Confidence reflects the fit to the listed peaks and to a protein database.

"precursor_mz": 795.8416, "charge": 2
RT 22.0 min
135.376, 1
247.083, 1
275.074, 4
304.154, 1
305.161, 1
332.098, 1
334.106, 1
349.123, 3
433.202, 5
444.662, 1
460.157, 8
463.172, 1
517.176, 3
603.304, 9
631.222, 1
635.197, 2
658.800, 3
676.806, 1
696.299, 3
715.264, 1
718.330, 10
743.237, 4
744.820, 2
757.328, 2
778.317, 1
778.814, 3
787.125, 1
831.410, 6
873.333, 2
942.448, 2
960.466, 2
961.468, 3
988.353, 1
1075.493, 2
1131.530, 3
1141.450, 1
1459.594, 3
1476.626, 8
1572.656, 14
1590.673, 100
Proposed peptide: NC[Carbamidomethyl]GQGNELDGLEER (0.99)
Mods: carbamidomethylation on C2
Monoisotopic mass: 1589.6740 Da
Mass error: -3.4 ppm
Explained intensity: 80%
Backbone bonds with an ion: 11 of 13
Peptide ends: one end was not made by the enzyme
Fragment matches: 247.08 a2, 275.07 b2, 304.15 y2, 332.10 b3, 433.20 y3, 460.16 b4, 517.18 b5, 603.30 y5, 631.22 b6, 658.80 y12^2, 718.33 y6, 743.24 b7-NH3, 831.41 y7, 873.33 b8, 942.45 y8-H2O, 960.47 y8, 988.35 b9, 1131.53 y10, 1141.45 b11-NH3, 1459.59 y13-NH3, 1476.63 y13, 1590.67 p

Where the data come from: Protein digestion was performed with trypsin.